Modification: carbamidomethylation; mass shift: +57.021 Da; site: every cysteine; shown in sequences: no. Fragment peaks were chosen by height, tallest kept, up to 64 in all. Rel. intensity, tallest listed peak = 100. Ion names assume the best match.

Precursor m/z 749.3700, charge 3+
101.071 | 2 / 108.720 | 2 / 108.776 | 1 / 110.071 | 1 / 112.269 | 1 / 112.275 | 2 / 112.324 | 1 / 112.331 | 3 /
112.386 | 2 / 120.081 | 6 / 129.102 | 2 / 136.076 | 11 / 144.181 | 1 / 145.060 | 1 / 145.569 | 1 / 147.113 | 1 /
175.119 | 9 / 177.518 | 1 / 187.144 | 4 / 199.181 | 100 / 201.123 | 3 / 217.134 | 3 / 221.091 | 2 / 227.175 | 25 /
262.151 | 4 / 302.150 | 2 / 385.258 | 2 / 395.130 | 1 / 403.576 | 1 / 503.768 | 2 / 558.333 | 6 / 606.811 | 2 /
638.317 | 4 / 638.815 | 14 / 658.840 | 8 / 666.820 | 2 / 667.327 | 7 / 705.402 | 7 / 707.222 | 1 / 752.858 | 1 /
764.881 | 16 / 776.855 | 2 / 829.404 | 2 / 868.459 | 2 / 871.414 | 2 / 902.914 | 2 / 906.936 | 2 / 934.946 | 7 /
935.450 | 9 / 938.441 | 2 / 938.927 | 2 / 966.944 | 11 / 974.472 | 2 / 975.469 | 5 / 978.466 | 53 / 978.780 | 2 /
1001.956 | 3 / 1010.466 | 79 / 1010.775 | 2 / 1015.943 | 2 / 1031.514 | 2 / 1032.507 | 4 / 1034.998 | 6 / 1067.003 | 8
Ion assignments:
175.12 y1
558.33 y5
705.40 y6
868.46 y7
1031.51 y8
658.84 y10 2+
764.88 y12 2+
829.40 y13 2+
902.91 y14 2+
938.44 y15 2+
966.94 y16 2+
1010.47 y17 2+
1067.00 y18 2+
227.18 b2
934.95 y16-CH4SO 2+
978.47 y17-CH4SO 2+
1001.96 y17-NH3 2+
199.18 a2
145.06 internal SG
201.12 internal IS
101.07 Q immonium
120.08 F immonium
136.08 Y immonium
935.45 y16-CH4SO 2+ iso1
Peptide matches: {"IISGAM(ox)EPDREYYFGQVVR": "99%"}
PTMs: oxidation on M6; Molecular formula: C100H152N26O31S; Monoisotopic mass: 2245.0838 Da; Explained intensity: 78%; Bonds covered: 13 of 18; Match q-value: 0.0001; From protein: Complement factor H (CFH, H9H3P6)

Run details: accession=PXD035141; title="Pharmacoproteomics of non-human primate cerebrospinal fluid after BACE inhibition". Sample source (organism): Macaca mulatta. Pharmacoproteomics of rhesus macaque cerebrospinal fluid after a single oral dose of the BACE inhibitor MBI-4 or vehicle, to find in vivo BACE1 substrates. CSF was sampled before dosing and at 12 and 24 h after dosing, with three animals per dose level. Conditions of this sample: material: cerebrospinal fluid. Protease for the digest: trypsin. Precursors were fragmented using HCD; instrument: Q Exactive.